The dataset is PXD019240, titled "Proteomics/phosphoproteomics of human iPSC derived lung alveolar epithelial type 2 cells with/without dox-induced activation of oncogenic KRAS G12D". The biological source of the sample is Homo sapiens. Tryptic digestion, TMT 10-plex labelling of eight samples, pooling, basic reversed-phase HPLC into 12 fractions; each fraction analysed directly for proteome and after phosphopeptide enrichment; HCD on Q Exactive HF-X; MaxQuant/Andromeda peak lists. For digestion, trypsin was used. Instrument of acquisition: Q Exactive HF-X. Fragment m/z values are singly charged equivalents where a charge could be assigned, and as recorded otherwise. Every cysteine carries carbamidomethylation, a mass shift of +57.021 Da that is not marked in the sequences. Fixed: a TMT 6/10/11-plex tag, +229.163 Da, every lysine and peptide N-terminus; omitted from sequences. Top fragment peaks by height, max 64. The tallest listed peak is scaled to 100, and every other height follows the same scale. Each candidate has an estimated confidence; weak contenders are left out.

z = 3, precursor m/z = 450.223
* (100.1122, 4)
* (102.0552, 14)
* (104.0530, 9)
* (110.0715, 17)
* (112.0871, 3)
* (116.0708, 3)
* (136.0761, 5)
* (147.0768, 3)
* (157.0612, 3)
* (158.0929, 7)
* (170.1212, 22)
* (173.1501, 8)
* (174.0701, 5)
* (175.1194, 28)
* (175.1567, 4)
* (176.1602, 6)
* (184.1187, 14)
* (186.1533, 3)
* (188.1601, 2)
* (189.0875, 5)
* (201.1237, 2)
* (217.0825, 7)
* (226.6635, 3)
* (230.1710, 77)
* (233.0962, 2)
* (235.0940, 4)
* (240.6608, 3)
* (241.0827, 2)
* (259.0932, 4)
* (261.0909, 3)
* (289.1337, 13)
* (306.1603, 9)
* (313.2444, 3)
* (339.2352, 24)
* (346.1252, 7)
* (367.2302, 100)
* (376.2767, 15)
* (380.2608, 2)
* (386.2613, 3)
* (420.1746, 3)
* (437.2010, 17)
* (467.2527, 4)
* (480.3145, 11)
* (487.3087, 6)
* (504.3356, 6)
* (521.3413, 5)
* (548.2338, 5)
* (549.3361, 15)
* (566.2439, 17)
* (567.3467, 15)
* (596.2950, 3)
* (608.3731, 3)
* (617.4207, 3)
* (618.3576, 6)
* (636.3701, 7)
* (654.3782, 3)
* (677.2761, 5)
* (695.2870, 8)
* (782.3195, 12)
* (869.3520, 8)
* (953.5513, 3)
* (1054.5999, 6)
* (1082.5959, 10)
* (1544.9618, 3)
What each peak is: 102.0552: imm. E; 104.0530: imm. M; 110.0715: imm. H; 112.0871: imm. R-NH3; 158.0929: y1-NH3; 175.1194: y1; 184.1187: b1 2+; 189.0875: internal SE-CO; 201.1237: internal LS; 217.0825: internal SE; 230.1710: tag ion; 233.0962: internal EM-CO; 240.6608: b2 2+; 241.0827: internal EE-H2O; 259.0932: internal EE; 261.0909: internal EM; 289.1337: y2-NH3; 306.1603: y2; 339.2352: a1; 346.1252: internal SEE; 367.2302: b1; 420.1746: y3-NH3; 437.2010: y3; 480.3145: b2; 548.2338: y4-H2O; 549.3361: b3-H2O; 566.2439: y4; 567.3467: b3; 636.3701: b4-H2O; 654.3782: b4; 677.2761: y5-H2O; 695.2870: y5; 782.3195: y6; 869.3520: y7
Proposed peptides:
1) HLSSEEMMR [0.99]
Formula: C52[13C]4H94N15[15N]O18S2; Backbone bonds with an ion: 8 of 8; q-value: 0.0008